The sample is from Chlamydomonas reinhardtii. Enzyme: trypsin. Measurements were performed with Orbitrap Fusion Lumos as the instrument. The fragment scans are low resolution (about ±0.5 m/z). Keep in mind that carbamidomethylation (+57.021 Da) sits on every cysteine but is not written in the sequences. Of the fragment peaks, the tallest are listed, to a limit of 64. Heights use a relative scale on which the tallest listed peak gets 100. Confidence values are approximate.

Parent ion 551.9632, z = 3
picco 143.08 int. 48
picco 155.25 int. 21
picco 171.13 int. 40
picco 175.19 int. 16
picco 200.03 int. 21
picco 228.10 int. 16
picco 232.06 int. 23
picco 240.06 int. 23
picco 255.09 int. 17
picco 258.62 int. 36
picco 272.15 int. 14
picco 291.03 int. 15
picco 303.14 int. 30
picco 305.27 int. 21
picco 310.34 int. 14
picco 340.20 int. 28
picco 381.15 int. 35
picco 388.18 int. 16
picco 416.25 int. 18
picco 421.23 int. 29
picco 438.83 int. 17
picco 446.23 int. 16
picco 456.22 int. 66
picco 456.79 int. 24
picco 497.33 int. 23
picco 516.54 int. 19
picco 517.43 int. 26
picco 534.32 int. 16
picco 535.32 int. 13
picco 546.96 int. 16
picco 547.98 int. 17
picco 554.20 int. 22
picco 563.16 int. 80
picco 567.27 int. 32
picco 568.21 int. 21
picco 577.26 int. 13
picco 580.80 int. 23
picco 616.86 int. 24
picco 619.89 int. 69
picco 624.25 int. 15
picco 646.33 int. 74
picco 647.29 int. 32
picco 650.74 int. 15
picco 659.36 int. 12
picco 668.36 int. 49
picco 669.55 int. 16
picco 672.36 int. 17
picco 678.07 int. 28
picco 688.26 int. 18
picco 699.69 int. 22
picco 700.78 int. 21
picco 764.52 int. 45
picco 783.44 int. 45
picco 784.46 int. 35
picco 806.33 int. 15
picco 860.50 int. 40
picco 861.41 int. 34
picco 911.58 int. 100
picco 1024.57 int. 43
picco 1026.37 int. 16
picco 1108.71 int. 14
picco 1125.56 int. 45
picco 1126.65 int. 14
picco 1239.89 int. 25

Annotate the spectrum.
* 175.19 = y1
* 567.27 = y5
* 668.36 = y6
* 783.44 = y7
* 911.58 = y8
* 456.22 = y8²⁺
* 1024.57 = y9
* 1125.56 = y10
* 563.16 = y10²⁺
* 619.89 = y11²⁺
* 303.14 = b3
* 416.25 = b4
* 421.23 = y3-H2O
* 171.13 = b2-H2O
* 669.55 = y6 iso1

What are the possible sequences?
STNIITIKDTGATYR
Reliability: 99%

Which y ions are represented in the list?
y1, y5, y6, y7, y8, y9, y10 and y11.

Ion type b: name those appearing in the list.
b3 and b4.

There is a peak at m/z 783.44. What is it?
What appears at m/z 783.44 is y7, namely the last 7 residues (DTGATYR), charge 1+.

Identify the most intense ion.
The peak at m/z 911.58 comes from y8, that is, the last 8 residues (KDTGATYR), charge 1+.